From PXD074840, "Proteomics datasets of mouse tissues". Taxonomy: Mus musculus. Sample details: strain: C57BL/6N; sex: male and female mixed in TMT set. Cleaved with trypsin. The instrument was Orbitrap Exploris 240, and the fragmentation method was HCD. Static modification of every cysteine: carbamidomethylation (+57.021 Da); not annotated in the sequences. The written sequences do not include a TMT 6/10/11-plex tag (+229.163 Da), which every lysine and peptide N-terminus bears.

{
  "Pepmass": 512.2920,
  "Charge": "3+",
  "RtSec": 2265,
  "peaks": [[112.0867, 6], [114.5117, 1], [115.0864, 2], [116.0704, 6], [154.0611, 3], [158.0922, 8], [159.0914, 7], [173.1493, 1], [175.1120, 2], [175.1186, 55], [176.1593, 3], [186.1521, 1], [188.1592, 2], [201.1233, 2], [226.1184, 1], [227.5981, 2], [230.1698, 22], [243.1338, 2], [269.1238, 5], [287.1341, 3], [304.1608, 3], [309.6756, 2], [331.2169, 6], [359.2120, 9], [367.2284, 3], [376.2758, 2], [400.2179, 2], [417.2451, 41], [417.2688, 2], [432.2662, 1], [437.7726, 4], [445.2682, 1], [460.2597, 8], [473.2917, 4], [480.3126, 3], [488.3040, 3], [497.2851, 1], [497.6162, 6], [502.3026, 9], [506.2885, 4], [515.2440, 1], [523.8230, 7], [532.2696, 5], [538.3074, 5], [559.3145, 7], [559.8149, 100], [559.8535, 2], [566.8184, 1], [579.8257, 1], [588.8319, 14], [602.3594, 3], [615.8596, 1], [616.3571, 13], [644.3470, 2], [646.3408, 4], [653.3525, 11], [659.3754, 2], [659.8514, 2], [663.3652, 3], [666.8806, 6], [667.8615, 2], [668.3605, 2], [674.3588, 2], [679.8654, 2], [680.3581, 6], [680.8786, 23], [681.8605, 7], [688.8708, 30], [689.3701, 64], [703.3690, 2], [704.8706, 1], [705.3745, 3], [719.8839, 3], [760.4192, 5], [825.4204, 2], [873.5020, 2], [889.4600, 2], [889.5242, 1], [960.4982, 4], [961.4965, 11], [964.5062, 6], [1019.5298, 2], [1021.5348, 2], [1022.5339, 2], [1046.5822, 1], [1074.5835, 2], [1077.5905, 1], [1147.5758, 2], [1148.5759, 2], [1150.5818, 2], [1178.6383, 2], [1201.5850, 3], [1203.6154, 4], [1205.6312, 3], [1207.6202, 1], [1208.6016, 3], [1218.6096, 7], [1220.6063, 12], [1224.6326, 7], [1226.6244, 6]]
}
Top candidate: ETWKDIER 0.99
Modifications: only the fixed ones; Molecular formula: C63[13C]8H113N15[15N]2O20; Theoretical neutral mass: 1533.8557 Da; Mass error: -1.0 ppm; Matched intensity: 53%; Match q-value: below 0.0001; Protein match: Thiol S-methyltransferase TMT1B (Tmt1b, Q9DD20); Protein positions: 207-214; Stretches of unproven order: none
Peak annotations: 175.1186 = y1, 304.1608 = y2, 417.2451 = y3, 532.2696 = y4, 889.5242 = y5, 445.2682 = y5++, 538.3074 = y6++, 588.8319 = y7++, 359.2120 = b1, 460.2597 = b2, 646.3408 = b3, 502.3026 = b4++, 559.8149 = b5++, 616.3571 = b6++, 680.8786 = b7++, 158.0922 = y1-NH3, 287.1341 = y2-NH3, 400.2179 = y3-NH3, 515.2440 = y4-NH3, 579.8257 = y7-H2O++, 331.2169 = a1, 432.2662 = a2, 506.2885 = precursor-H2O+++, 243.1338 = int(IE), 473.2917 = int(KD), 760.4192 = int(TWKD), 112.0867 = Imm-R-NH3, 159.0914 = Imm-W, 230.1698 = cleaved tag